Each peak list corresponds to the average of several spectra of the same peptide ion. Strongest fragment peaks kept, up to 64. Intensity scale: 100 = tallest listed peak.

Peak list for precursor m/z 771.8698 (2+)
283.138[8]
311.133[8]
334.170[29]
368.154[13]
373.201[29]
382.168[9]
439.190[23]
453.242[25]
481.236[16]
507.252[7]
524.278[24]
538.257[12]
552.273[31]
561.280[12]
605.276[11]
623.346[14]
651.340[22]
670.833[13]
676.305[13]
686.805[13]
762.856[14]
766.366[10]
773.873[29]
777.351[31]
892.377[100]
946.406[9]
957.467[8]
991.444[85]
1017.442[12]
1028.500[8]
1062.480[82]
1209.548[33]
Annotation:
373.201 y(3) +PEK
561.280 y(5) +ST
676.305 y(6) +D
777.351 y(7) +T
892.377 y(8) +D
991.444 y(9) +V
1062.480 y(10) +A
1209.548 y(11) +F
605.276 y(11)^2
686.805 y(12)^2 +Y
334.170 b(3) +LGY
481.236 b(4) +F
552.273 b(5) +A
651.340 b(6) +V
766.366 b(7) +D
453.242 a(4)
524.278 a(5)
623.346 a(6)
762.856 precursor-18^2
283.138 YF-28 internal
311.133 YF internal
368.154 GYF internal
382.168 YFA internal
439.190 GYFA internal
Candidate: LGYFAVDTDSTPEK [almost certain, 99%]
Mods: none
Elemental formula: C69H103N15O25
Calculated mass: 1541.7250 Da
Matched intensity: 87%
Cleavages seen: 9 of 13
Residues whose order the peaks leave open: L1-G2, S10-T11, P12-K14

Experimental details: The sample comes from Zea mays. Fragment ions were generated by CID.